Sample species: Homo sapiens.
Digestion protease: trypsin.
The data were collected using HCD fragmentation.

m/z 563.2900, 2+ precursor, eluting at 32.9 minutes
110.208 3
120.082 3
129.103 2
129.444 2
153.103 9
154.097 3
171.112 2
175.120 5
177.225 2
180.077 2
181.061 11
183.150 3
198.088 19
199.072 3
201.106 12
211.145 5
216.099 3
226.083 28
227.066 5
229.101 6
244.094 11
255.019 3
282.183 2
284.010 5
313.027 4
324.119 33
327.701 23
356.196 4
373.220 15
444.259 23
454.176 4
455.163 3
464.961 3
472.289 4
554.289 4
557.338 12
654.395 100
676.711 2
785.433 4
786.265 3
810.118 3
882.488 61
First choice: QDPMPLAPTR
Estimated probability: 0.99
PTMs: none
Bonds covered: 7 of 9
Precursor neutral mass: 1124.565 Da
Fragment ions: 175.120 y1, 373.220 y3, 444.259 y4, 557.338 y5, 654.395 y6, 327.701 y6^2, 785.433 y7, 882.488 y8, 244.094 b2, 356.196 y3-NH3, 226.083 b2-H2O, 227.066 b2-NH3, 324.119 b3-NH3, 454.176 b4-H2O, 455.163 b4-NH3, 216.099 a2, 554.289 prec-H2O^2, 183.150 internal-PL-CO, 201.106 internal-PM-CO, 211.145 internal-PL, 229.101 internal-PM, 282.183 internal-PLA